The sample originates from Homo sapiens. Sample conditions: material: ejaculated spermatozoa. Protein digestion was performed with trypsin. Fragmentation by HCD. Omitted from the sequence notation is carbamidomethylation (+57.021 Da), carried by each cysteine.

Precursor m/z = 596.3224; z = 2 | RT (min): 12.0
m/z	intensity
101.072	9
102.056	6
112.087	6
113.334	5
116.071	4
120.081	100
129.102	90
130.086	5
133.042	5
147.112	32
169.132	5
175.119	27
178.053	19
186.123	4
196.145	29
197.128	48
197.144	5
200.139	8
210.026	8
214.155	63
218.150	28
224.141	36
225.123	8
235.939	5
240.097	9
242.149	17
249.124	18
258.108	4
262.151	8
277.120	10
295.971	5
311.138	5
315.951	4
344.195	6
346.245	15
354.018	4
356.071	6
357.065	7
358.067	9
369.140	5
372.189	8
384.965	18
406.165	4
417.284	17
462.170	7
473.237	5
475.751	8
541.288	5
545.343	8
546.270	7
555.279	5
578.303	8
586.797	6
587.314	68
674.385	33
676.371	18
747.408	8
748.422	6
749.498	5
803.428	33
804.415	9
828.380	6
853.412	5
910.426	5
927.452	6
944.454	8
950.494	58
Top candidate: QLFEEQAKAK
Conf.: firm, 99%
Alternatives: none
PTMs: none
Precursor mass error: +0.6 ppm
Source protein: Lysine--tRNA ligase (KARS1, Q15046)
Location: 510-519
Organism: Homo sapiens
Observed mass: 1190.630 Da
Order not shown by the fragments: Q1-L2
Fragment matches:
| m/z | ion |
|---|---|
| 101.072 | a1 |
| 102.056 | imm(E) |
| 120.081 | imm(F) |
| 129.102 | y1-H2O |
| 130.086 | y1-NH3 |
| 147.112 | y1 |
| 200.139 | y2-H2O |
| 214.155 | a2 |
| 218.150 | y2 |
| 224.141 | b2-H2O |
| 225.123 | b2-NH3 |
| 240.097 | EQ-H2O internal |
| 242.149 | b2 |
| 249.124 | FE-CO internal |
| 258.108 | EQ internal |
| 277.120 | FE internal |
| 346.245 | y3 |
| 372.189 | b3-NH3 |
| 417.284 | y4 |
| 475.751 | y8²⁺ |
| 545.343 | y5 |
| 587.314 | prec-H2O²⁺ |
| 674.385 | y6 |
| 803.428 | y7 |
| 950.494 | y8 |